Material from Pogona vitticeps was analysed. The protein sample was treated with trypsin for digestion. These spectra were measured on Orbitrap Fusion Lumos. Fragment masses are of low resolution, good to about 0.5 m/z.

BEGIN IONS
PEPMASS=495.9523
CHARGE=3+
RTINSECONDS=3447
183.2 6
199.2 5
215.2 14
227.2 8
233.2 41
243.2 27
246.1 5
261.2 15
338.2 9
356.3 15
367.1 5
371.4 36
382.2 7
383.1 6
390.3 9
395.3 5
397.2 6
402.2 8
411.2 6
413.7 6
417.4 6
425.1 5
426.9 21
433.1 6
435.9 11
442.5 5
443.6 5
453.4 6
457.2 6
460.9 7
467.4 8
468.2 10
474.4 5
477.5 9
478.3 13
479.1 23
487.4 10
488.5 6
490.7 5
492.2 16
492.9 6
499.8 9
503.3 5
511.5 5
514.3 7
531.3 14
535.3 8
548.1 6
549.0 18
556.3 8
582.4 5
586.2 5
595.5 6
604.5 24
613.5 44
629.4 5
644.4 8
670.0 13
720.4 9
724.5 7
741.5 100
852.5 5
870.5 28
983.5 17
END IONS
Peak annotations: {"y3": 417.4, "y4": 531.3, "y5": 644.4, "y6": 741.5, "y6 2+": 371.4, "y7": 870.5, "y7 2+": 435.9, "y8": 983.5, "y8 2+": 492.2, "y9 2+": 549.0, "y10 2+": 613.5, "y11 2+": 670.0, "b2": 261.2, "b3": 390.3, "b4": 503.3, "b8 2+": 478.3, "b9 2+": 535.3, "y4-NH3": 514.3, "y6-NH3": 724.5, "y7-H2O": 852.5, "y7-H2O 2+": 426.9, "y10-H2O 2+": 604.5, "b2-H2O": 243.2, "a2": 233.2}
Best candidate: FLELLEPLNNRK, probability 0.99
Monoisotopic mass: 1484.8351 Da; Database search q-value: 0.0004; Protein's organism: Pogona vitticeps; Measured neutral mass: 1484.835 Da; Residues the ladder does not order: N10-K12